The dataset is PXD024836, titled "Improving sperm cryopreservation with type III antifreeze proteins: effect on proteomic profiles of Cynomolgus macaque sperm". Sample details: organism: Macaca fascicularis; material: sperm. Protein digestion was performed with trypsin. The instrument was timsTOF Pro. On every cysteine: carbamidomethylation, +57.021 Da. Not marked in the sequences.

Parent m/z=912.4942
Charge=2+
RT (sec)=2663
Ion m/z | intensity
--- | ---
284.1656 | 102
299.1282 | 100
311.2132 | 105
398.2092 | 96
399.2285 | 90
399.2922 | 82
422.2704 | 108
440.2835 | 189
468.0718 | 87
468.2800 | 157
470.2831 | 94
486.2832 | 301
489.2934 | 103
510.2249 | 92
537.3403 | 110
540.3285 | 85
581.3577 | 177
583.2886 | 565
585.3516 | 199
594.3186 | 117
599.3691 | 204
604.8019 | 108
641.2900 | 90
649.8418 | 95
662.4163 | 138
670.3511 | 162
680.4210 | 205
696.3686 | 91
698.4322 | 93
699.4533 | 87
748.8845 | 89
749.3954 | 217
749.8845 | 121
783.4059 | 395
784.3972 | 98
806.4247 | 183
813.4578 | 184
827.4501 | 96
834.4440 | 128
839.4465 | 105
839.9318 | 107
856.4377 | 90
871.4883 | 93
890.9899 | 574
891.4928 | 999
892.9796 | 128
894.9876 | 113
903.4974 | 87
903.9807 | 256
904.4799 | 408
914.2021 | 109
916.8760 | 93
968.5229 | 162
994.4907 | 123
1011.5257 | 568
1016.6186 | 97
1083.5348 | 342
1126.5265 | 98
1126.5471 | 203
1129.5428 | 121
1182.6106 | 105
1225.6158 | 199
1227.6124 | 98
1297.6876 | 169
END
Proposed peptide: LTLSALVDGK[+43.0058]SINAGGHK [fairly high]
Chemical formula: C78H134N24O26
Calculated mass: 1822.9901 Da
Precursor mass error: -8.9 ppm
Explained intensity: 42%
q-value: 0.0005
Order taken from the database: L1-L3, S4-A5, G9-K10, N13-A14
Annotation:
284.1656,y2
398.2092,y4
468.2800,b5-H2O
486.2832,b5
581.3577,b6-H2O
583.2886,y6
599.3691,b6
604.8019,y12-NH3++
680.4210,b7-H2O
696.3686,y7
698.4322,b7
748.8845,y15++
783.4059,y8
813.4578,b8
839.4465,b17++
903.4974,precursor-H2O++
903.9807,precursor-NH3++
904.4799,precursor-NH3++ 13C
994.4907,y10-NH3
1011.5257,y10
1126.5471,y11
1225.6158,y12